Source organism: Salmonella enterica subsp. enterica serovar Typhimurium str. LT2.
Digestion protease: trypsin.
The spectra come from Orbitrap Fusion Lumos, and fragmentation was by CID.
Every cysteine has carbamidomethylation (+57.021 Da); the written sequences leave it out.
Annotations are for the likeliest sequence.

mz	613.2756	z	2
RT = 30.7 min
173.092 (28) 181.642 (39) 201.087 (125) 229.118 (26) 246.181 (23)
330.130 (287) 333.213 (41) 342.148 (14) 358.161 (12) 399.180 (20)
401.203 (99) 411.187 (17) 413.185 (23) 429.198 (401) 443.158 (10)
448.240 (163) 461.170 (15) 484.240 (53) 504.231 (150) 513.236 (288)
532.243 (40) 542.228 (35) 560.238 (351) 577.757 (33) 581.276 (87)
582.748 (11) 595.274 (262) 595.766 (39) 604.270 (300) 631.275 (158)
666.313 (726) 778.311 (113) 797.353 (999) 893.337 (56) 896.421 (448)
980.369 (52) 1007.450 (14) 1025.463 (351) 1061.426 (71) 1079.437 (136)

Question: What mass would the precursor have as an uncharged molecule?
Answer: Mass (neutral) 1224.537 Da, computed as (m/z − 1.00728) × 2.

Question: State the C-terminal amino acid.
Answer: Lysine, i.e. K.

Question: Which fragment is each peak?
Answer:
y2 +VK	246.181
y3 +S	333.213
y4 +D	448.240
y5 +M[Oxidation]	595.274
y6 +A	666.313
y7 +M	797.353
y7²⁺	399.180
y8 +V	896.421
y9 +E	1025.463
y9²⁺	513.236
y10²⁺ +E	577.757
b2 +AE	201.087
b3 +E	330.130
b4 +V	429.198
b5 +M	560.238
b6 +A	631.275
b7 +M[Oxidation]	778.311
b8 +D	893.337
b9 +S	980.369
b10 +V	1079.437
y9-H2O	1007.450
y9-H2O²⁺	504.231
b4-H2O	411.187
b5-H2O	542.228
b10-H2O	1061.426
a2	173.092
a4	401.203
a5	532.243
prec-CH4SO²⁺	581.276
prec-H2O²⁺	604.270
internal EV	229.118
internal EEV	358.161

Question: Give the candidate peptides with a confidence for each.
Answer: AEEVMAM[Oxidation]DSVK
Estimated probability: 99%
Other candidates: none in contention

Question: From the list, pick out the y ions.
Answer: y2, y3, y4, y5, y6, y7, y8, y9 and y10.

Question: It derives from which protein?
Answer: Propanediol dehydratase large subunit (pduC, P37450, Salmonella typhimurium), residues 76 to 86; number of other genes with the same peptide: 6.

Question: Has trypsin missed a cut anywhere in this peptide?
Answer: The peptide contains none.